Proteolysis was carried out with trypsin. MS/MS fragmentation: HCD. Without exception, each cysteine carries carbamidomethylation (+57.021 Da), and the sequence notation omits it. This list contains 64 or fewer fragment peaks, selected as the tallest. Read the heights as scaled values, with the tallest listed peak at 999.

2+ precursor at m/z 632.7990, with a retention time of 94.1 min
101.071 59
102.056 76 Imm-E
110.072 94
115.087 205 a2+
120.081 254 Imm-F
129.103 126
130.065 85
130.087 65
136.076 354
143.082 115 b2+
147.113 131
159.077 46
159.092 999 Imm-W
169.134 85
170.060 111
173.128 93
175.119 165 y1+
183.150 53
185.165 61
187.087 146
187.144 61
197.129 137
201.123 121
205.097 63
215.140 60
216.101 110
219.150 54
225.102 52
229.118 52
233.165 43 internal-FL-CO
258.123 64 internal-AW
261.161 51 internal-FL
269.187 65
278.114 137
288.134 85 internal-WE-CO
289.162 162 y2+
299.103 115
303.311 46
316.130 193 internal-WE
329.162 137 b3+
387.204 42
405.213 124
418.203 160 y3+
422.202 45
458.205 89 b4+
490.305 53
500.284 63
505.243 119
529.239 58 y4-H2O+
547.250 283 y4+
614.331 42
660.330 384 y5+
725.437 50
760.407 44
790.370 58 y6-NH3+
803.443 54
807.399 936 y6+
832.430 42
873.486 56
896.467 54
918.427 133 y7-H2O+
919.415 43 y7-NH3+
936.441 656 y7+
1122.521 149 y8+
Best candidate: AAWEFLEENR - very high
Error: -3.9 ppm
Explained intensity: 62%
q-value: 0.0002
Residues whose order the peaks leave open: none